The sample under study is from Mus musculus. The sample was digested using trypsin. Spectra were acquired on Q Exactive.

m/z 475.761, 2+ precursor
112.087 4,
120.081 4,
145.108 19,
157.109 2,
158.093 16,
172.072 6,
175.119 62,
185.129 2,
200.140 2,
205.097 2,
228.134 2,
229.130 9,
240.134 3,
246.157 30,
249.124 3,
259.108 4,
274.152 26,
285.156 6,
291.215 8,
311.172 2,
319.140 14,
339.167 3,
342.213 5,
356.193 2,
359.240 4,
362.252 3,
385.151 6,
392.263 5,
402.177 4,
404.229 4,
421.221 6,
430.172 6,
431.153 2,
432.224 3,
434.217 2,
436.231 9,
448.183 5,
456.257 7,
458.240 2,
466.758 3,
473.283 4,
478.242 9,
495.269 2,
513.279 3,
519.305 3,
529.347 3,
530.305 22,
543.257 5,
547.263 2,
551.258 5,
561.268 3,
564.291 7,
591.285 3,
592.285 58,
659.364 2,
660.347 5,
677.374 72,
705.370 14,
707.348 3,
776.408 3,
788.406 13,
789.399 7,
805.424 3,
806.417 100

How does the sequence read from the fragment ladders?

With a charge of 2+, the precursor at m/z 475.761 amounts to 949.507 Da as a neutral molecule.

With water plus a proton (19.018) as the starting point, the y ladder from the C-terminus reads:
y1 175.119: +156.101 = R
y2 246.157: +71.038 = A
y3 359.240: +113.083 = L/I
y4 473.283: +114.043 = N
y5 530.305: +57.022 = G
y6 677.374: +147.069 = F
Going from the last y ion to the whole peptide (MH+): 273.14 = E with the terminal +144.10

b series, N-terminal residue first, counted from a proton (1.007):
b1 274.152: +273.145 = E with the terminal +144.10
b2 421.221: +147.069 = F
b3 478.242: +57.021 = G
b4 592.285: +114.043 = N
b5 705.370: +113.085 = L/I
b6 776.408: +71.038 = A
The whole peptide (MH+ - H2O) lies 156.10 above the last b ion, matching R

matched_peptide = [+144.1021]-EFGNLAR; calculated_mass = 949.510 Da. The ladders do not distinguish L from I.

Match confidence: 99%
Assigned peaks:
| m/z | ion |
|---|---|
| 112.087 | Imm-R-NH3 |
| 120.081 | Imm-F |
| 145.108 | intact tag |
| 157.109 | y1-H2O+ |
| 158.093 | y1-NH3+ |
| 172.072 | internal GN |
| 175.119 | y1+ |
| 185.129 | internal LA |
| 200.140 | internal NL-CO |
| 205.097 | internal FG |
| 228.134 | internal NL |
| 229.130 | y2-NH3+ |
| 246.157 | y2+ |
| 274.152 | b1+ |
| 285.156 | internal GNL |
| 319.140 | internal FGN |
| 342.213 | y3-NH3+ |
| 356.193 | internal GNLA |
| 359.240 | y3+ |
| 421.221 | b2+ |
| 432.224 | internal FGNL |
| 456.257 | y4-NH3+ |
| 466.758 | prec-H2O++ |
| 473.283 | y4+ |
| 478.242 | b3+ |
| 513.279 | y5-NH3+ |
| 530.305 | y5+ |
| 564.291 | a4+ |
| 592.285 | b4+ |
| 660.347 | y6-NH3+ |
| 677.374 | y6+ |
| 705.370 | b5+ |
| 776.408 | b6+ |